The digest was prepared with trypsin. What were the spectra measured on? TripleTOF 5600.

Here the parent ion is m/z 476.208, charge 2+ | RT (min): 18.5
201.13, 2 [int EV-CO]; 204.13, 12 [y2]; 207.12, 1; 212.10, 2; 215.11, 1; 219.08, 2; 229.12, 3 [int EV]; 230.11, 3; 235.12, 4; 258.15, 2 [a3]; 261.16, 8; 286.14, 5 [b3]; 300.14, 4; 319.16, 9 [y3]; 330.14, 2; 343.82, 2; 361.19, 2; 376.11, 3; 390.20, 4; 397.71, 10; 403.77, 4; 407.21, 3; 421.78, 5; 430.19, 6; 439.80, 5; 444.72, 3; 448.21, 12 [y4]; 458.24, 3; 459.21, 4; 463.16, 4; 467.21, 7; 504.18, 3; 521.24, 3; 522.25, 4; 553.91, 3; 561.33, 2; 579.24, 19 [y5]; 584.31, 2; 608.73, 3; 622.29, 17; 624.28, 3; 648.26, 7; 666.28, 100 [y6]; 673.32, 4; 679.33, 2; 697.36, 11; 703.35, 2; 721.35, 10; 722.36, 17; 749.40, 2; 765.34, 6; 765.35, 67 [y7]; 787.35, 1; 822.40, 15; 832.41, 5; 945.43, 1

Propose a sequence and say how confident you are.
GEVSMEDGK (99%)

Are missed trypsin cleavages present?
There are none.

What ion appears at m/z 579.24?
For m/z 579.24, the assignment is y5: the last 5 residues (MEDGK), charge 1+.